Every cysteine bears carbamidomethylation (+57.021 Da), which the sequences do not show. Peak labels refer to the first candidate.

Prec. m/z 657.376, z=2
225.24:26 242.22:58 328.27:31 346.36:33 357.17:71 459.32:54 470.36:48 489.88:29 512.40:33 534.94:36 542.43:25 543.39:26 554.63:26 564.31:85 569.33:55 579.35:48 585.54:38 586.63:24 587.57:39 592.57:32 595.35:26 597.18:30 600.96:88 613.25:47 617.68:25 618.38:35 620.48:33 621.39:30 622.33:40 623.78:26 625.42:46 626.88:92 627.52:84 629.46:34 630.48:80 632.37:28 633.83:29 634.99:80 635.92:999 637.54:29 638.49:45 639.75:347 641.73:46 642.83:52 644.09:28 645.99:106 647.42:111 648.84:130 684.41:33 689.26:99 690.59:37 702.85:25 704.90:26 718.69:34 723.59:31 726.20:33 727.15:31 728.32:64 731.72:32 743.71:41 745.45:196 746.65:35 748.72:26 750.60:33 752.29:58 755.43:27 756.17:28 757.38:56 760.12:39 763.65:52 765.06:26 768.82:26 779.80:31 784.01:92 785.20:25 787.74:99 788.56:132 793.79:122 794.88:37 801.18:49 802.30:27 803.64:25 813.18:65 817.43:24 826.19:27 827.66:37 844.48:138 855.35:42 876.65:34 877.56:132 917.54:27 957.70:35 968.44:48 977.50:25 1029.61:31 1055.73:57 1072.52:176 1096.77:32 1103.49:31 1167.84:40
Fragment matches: 745.45: y6 | 1072.52: y9 | 844.48: y7 | 600.96: y10^2 | 630.48: y5 | 357.17: b3 | 242.22: b2 | 569.33: b5 | 459.32: y4 | 746.65: y6 isotope | 684.41: b6 | 346.36: y3
Peptide: LQDLVDK[Carbamyl]LQAK
Est. probability: 90%
PTMs: carbamylation on K7 | Formula: C57H100N16O19 | Calculated mass: 1312.7351 Da | Bonds covered: 8 of 10 | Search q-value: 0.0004

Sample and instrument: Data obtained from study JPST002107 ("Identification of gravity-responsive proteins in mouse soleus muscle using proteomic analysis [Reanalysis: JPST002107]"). The specimen is from Mus musculus. Experimental condition: strain: C57BL/6J; material: soleus muscle; treatment: hypergravity. Protein cleavage by trypsin. Spectra were acquired on LTQ Orbitrap Elite. The fragment scans are low resolution (about ±0.5 m/z).